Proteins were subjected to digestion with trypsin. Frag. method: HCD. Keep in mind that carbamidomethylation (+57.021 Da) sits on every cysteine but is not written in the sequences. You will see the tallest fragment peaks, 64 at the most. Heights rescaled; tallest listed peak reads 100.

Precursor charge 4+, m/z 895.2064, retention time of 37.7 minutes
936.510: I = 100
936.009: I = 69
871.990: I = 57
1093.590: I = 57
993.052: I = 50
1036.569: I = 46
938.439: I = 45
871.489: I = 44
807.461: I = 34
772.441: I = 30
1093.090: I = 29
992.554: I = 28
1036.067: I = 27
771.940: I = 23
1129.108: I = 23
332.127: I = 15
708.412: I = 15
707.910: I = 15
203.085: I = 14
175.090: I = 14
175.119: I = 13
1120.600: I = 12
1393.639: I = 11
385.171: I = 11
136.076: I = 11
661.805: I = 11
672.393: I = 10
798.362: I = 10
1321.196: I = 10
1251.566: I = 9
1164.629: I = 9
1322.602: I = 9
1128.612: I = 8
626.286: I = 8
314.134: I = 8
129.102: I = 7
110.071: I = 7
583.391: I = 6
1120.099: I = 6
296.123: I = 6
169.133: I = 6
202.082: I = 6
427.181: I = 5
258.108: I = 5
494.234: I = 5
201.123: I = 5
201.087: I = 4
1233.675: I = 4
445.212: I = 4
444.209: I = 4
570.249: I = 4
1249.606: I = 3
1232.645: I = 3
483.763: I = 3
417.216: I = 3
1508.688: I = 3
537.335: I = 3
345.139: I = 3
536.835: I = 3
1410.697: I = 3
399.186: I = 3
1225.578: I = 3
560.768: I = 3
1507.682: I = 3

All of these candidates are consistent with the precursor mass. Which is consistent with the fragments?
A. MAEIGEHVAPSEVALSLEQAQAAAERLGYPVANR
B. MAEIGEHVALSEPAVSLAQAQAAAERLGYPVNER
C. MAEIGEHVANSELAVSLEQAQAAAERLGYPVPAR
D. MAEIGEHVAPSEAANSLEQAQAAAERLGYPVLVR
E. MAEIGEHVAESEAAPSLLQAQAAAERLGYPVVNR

D, i.e. MAEIGEHVAPSEAANSLEQAQAAAERLGYPVLVR.

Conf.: 99%
Ion assignments: 110.071 imm. H, 136.076 imm. Y, 175.090 a2, 175.119 y1, 201.087 AE internal, 201.123 SL internal, 202.082 NS internal, 203.085 b2, 258.108 EQ internal, 296.123 PSE-H2O internal, 314.134 PSE internal, 332.127 b3, 385.171 APSE internal, 417.216 a4, 444.209 NSLE internal, 445.212 b4, 536.835 y9(2+), 537.335 y9(2+) isotope, 570.249 PSEAAN internal, 583.391 y5, 626.286 b12(2+), 661.805 b13(2+), 672.393 y12(2+), 707.910 y13(2+), 708.412 y13(2+) isotope, 771.940 y14(2+), 772.441 y14(2+) isotope, 807.461 y15(2+), 871.489 y16(2+), 871.990 y16(2+) isotope, 936.009 y17(2+), 936.510 y17(2+) isotope, 938.439 b9, 992.554 y18(2+), 993.052 y18(2+) isotope, 1036.067 y19(2+), 1036.569 y19(2+) isotope, 1093.090 y20(2+), 1093.590 y20(2+) isotope, 1120.099 y21-NH3(2+), 1120.600 y21-NH3(2+) isotope, 1128.612 y21(2+), 1251.566 b12, 1322.602 b13, 1393.639 b14, 1507.682 b15, 1508.688 b15 isotope